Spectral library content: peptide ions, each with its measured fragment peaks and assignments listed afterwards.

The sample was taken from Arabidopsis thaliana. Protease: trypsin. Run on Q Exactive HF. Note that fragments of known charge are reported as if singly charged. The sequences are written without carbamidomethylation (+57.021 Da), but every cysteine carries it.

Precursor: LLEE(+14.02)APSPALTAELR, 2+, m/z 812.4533
120.081 1
136.076 2
159.091 1
175.119 2 <y1>
185.092 1 <internal-PS>
185.128 1 <internal-AL>
185.165 1
199.181 10 <a2>
215.103 2 <internal-E(+14.02)A>
216.098 1
227.175 11 <b2>
243.133 3 <internal-LE>
245.112 1 <internal-EE(+14.02)-CO>
255.097 2 <internal-EE(+14.02)-H2O>
273.108 4 <internal-EE(+14.02)>
288.203 2 <y2>
298.137 2
326.134 4 <internal-EE(+14.02)A-H2O>
328.185 4
344.145 6 <internal-EE(+14.02)A>
356.218 9 <b3>
382.233 2
386.192 6 <internal-LEE(+14.02)>
411.221 1
412.209 2
427.255 2
429.233 2
439.217 3
441.272 1
457.229 10 <internal-LEE(+14.02)A>
471.284 1 <a4>
485.225 2
488.279 1 <y4>
499.277 6 <b4>
523.250 4
525.292 4
541.263 2
542.320 5 <a5>
552.296 2 <b5-H2O>
570.315 4 <b5>
589.333 2 <y5>
636.335 2
688.329 2
702.423 1 <y6>
751.367 1
864.443 2
870.506 15 <y8>
957.541 5 <y9>
1037.558 1 <y10-NH3>
1054.589 100 <y10>
1078.571 2
1107.542 1
1125.626 18 <y11>
1206.601 2
1268.685 7 <y12>
1397.724 5 <y13>
1625.001 5
Assignment confidence: good, 90%

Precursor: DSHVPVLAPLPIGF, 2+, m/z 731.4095
120.081 7 <F immonium>
129.102 1
133.086 2
136.075 2
166.086 8 <y1>
177.103 2
183.149 59 <internal-PL-CO>
197.128 2 <internal-VP>
211.144 49 <internal-PL>
223.108 10 <y2>
237.135 2 <internal-HV>
268.165 23 <internal-PIG>
274.186 3
282.181 2 <internal-LAP>
308.196 4 <internal-PLP>
310.212 4 <internal-PVL>
322.114 4 <b3-H2O>
324.165 2 <internal-SHV>
336.190 5 <y3>
340.125 31 <b3>
341.218 4
346.177 3
353.255 1
381.249 10 <internal-PVLA>
387.238 2
393.283 2
411.199 7 <a4>
421.183 2 <b4-H2O>
421.281 3 <internal-PLPI>
433.244 100 <y4>
439.193 60 <b4>
444.750 2
478.304 6 <internal-PVLAP>
507.267 2
536.246 4 <b5>
546.330 3 <y5>
563.392 6
563.817 11 <b11^2+>
564.312 4
591.386 21 <internal-PVLAPL>
635.314 11 <b6>
643.380 12 <y6>
649.331 3
713.389 2
714.413 6 <y7>
720.371 6
748.398 15 <b7>
791.442 2 <a8>
801.413 1
819.435 67 <b8>
916.488 36 <b9>
1001.575 9 <a10>
1029.572 65 <b10>
1055.587 3
1098.622 2
1239.703 2 <b12>
1352.767 2
Assignment confidence: firm, 99%